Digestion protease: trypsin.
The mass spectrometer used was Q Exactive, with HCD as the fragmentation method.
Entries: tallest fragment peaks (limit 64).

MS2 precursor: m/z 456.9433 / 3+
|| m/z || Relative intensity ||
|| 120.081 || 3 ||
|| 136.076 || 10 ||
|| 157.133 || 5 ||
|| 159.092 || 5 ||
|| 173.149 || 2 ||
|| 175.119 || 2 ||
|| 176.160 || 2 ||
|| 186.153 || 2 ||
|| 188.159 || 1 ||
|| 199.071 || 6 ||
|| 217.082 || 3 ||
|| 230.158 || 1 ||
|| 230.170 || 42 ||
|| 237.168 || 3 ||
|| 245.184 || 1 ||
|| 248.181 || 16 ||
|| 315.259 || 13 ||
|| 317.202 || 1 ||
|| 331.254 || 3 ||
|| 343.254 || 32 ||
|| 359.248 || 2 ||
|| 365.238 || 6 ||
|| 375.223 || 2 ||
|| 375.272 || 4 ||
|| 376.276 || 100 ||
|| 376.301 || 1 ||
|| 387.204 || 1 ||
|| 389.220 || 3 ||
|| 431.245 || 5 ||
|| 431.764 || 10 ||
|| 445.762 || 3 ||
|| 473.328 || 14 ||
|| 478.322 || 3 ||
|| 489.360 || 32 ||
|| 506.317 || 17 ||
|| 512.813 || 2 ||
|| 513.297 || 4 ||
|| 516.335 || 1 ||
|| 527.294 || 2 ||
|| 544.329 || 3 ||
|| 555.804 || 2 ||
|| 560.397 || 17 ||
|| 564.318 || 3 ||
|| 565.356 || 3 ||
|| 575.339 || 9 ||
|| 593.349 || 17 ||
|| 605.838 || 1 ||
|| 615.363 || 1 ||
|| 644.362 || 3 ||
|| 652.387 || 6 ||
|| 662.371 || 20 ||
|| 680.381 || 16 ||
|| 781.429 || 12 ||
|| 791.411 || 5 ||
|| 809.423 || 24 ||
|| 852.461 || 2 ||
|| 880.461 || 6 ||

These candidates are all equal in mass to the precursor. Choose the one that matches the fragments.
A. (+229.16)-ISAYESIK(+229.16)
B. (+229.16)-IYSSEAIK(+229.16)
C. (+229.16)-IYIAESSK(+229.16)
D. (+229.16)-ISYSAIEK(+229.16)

Choose B, (+229.16)-IYSSEAIK(+229.16).

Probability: 99%
Fragment ions: y1 at 376.276 | cleaved tag at 230.170 | b1 at 343.254 | y2 at 489.360 | b5 at 809.423 | b4-H2O at 662.371 | b3 at 593.349 | y3 at 560.397 | b2 at 506.317 | b4 at 680.381 | a1 at 315.259 | a5 at 781.429 | imm Y at 136.076 | b3-H2O at 575.339 | a4 at 652.387 | int SE-H2O at 199.071 | b6 at 880.461 | b5-H2O at 791.411 | a3 at 565.356 | int SE at 217.082 | a2 at 478.322 | y1-NH3 at 359.248 | a6 at 852.461 | y2(2+) at 245.184